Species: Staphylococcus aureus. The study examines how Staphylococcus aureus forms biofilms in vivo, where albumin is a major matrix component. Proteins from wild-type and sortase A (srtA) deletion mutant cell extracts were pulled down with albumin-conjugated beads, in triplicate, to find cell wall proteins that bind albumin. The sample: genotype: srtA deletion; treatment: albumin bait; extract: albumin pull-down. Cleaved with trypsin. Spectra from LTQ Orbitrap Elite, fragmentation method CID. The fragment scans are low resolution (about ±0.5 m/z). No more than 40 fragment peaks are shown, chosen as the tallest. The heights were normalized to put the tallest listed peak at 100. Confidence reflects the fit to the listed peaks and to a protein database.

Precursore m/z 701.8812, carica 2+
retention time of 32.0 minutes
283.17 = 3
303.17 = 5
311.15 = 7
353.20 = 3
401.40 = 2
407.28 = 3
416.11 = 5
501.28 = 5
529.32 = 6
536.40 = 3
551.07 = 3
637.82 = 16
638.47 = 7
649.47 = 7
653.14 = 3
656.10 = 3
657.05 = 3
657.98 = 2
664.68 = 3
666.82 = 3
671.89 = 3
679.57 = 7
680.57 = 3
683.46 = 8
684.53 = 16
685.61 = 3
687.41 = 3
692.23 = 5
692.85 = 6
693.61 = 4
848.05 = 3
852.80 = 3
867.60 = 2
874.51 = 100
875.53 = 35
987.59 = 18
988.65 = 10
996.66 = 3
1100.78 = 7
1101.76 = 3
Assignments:
407.28	y3 +TMR
536.40	y4 +E
649.47	y5 +I
874.51	y7 +PK
987.59	y8 +L
1100.78	y9 +L
551.07	y9²⁺
637.82	y10²⁺ +C(+71.04)
303.17	b3 +GAC(+71.04)
416.11	b4 +L
529.32	b5 +L
867.60	b8 +PKI
996.66	b9 +E
501.28	a5
875.53	y7 iso1
988.65	y8 iso1
1101.76	y9 iso1
Peptide candidates: {"GAC(+71.04)LLPKIETMR": "favoured"}